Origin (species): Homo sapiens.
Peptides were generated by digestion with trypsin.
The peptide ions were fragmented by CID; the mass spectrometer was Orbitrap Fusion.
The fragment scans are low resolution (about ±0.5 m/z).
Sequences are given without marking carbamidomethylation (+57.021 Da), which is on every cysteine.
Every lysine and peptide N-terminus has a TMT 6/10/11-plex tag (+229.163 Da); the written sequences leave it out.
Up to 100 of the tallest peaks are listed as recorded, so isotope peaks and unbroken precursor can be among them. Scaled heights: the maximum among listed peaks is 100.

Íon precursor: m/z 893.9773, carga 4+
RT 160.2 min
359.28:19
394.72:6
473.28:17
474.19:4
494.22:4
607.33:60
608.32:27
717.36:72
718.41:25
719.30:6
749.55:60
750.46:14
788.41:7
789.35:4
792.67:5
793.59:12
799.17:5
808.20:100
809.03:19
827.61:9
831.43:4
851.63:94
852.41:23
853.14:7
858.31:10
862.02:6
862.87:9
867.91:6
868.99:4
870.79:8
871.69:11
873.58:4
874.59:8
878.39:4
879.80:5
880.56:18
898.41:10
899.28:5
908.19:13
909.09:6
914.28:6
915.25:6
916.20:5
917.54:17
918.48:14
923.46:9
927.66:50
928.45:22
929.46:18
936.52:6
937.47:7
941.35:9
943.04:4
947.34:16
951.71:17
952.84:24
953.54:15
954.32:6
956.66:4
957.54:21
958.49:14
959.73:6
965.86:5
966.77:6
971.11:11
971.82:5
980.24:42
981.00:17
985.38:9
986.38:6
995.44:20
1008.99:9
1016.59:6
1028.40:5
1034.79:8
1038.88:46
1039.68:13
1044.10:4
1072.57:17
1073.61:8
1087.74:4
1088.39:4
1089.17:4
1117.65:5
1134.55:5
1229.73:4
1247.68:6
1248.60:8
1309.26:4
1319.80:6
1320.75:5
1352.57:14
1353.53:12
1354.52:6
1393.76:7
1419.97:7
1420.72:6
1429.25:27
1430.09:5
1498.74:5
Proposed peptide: YTLPPGVDPTQVSSSLSPEGTLTVEAPM(+15.99)PK
Est. probability: 0.99
Mods: oxidation on M28
Mass error: +1.8 ppm
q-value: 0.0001
From protein: Heat shock protein beta-1 (HSPB1, P04792)
Location: 142-171
Species: Homo sapiens
Neutral mass: 3571.880 Da
Residues whose order the peaks leave open: Y1-T2, P4-V7, P9-V12, P18-L22, P27-M28, P29-K30
Peak identities:
- 473.28: y2
- 717.36: y4
- 788.41: y5
- 394.72: y5^2
- 917.54: y6
- 1016.59: y7
- 1117.65: y8
- 808.20: y13^2
- 851.63: y14^2
- 908.19: y15^2
- 951.71: y16^2
- 995.44: y17^2
- 1038.88: y18^2
- 494.22: b2
- 607.33: b3
- 957.54: b7
- 1072.57: b8
- 749.55: b12^2
- 936.52: b16^2
- 980.24: b17^2
- 927.66: b16-H2O^2
- 971.11: b17-H2O^2
- 359.28: y4^2 or y1-NH3
- 474.19: y2 isotope
- 608.32: b3 isotope
- 718.41: y4 isotope
- 789.35: y5 isotope
- 958.49: b7 isotope
- 1073.61: b8 isotope